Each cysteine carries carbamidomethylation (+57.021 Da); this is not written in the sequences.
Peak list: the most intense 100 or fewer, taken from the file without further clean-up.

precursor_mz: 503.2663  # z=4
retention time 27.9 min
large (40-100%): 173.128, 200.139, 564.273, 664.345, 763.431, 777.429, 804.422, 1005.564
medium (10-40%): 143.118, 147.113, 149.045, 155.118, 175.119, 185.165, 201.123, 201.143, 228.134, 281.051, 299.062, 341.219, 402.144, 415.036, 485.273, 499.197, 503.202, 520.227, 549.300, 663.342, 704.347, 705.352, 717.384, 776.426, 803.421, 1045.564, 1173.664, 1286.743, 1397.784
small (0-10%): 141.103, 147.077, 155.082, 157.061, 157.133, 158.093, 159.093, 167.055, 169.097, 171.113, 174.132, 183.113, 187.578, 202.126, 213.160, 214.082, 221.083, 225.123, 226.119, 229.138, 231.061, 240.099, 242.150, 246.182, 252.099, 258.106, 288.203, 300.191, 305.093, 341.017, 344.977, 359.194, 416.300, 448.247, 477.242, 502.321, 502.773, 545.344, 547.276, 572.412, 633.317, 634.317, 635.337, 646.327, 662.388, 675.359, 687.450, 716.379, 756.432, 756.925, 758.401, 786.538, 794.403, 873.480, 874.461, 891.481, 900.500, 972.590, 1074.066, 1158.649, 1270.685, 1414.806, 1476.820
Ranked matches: {"SCGPPPQLSNGEVK[Methyl]EIRK": "high, 85%"}
Mass error: -0.2 ppm; Bonds covered: 11 of 17; Source protein: Complement factor H-related protein 5 (CFHR5, Q9BXR6); Location: 207-224; Protein's organism: Homo sapiens
Fragment assignments: 147.11 = y_1 | 416.30 = y_3 | 545.34 = y_4 | 687.45 = y_5 | 972.59 = y_8 | 1173.66 = y_10 | 1286.74 = y_11 | 1414.81 = y_12 | 756.43 = y_13++ | 305.09 = b_3 | 402.14 = b_4 | 499.20 = b_5 | 200.14 = y_3-NH3++ | 1397.78 = y_12-NH3 | 873.48 = y_16-NH3++

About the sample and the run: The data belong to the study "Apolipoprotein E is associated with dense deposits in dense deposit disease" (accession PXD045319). The sample was prepared from Homo sapiens. FFPE kidney sections; glomeruli laser-microdissected, heat-extracted in Tris/zwittergent, reduced (TCEP), alkylated, trypsin/LysC digested; nanoLC C18 80-min gradient, DDA on Orbitrap Exploris 480 or Q Exactive HF. Experimental condition: material: laser-microdissected glomeruli (FFPE kidney biopsy); clinical group: C3 glomerulonephritis. The protease used was trypsin.